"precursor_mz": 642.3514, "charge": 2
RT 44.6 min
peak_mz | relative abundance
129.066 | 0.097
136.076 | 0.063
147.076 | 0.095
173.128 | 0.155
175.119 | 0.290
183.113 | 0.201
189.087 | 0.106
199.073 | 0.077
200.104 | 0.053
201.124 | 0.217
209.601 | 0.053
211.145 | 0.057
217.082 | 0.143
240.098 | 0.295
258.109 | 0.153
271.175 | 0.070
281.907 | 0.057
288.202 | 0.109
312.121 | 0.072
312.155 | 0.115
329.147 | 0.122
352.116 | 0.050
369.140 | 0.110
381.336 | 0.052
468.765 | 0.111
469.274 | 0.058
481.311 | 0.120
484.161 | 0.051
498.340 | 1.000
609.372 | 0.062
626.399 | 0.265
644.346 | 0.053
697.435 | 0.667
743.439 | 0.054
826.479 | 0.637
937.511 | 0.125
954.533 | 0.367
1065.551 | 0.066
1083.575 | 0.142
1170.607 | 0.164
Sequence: LSEQEAQPIIR
Probability: 0.99
Molecular formula: C55H94N16O19
Matched intensity: 86%
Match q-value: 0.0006
From protein: non-specific serine/threonine protein kinase (PTSG_02853, F2U3I5)
Order taken from the database: P8-I9
Fragment ions:
175.119  y1
288.202  y2
498.340  y4
626.399  y5
697.435  y6
826.479  y7
954.533  y8
1083.575  y9
1170.607  y10
201.124  b2
271.175  y2-17
481.311  y4-17
609.372  y5-17
937.511  y8-17
468.765  y8-18^2
183.113  b2-18
312.155  b3-18
173.128  a2
189.087  int SE-28
199.073  int SE-18
200.104  int AQ
211.145  int PI
217.082  int SE
240.098  int EQ-18
258.109  int EQ
329.147  int QEA

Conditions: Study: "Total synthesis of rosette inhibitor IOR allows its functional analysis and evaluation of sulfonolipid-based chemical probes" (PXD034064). Peptides were generated by digestion with trypsin.